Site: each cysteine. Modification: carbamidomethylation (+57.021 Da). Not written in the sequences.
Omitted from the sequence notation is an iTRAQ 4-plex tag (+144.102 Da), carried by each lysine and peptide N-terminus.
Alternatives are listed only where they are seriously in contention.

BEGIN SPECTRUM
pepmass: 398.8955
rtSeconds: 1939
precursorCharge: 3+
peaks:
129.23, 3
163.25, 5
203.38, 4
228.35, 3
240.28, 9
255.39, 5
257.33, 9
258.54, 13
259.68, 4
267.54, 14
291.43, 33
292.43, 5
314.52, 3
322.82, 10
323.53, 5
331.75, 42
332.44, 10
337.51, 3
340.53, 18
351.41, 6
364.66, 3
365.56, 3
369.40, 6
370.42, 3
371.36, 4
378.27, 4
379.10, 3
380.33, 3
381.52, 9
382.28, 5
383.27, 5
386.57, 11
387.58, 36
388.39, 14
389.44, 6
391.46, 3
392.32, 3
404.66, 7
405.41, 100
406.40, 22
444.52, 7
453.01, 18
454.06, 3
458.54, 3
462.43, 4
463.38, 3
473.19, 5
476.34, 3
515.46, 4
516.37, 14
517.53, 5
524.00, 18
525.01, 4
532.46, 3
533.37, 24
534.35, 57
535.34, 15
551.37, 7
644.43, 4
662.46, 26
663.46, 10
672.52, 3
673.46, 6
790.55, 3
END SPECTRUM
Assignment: FLEQQNK, 0.80
Annotated peaks: 291.43 is y1 +K, 533.37 is y3 +QN, 267.54 is y3++, 534.35 is b3 +FLE, 662.46 is b4 +Q, 322.82 is b4-H2O++ or y4-NH3++, 405.41 is y2 or b2, 516.37 is b3-H2O or y3-NH3, 535.34 is b3 iso1, 663.46 is b4 iso1

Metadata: Sample: Homo sapiens. Protein cleavage by trypsin. Instrument of acquisition: LTQ Orbitrap Velos. Low-resolution MS/MS; allow 0.5 m/z on fragment masses.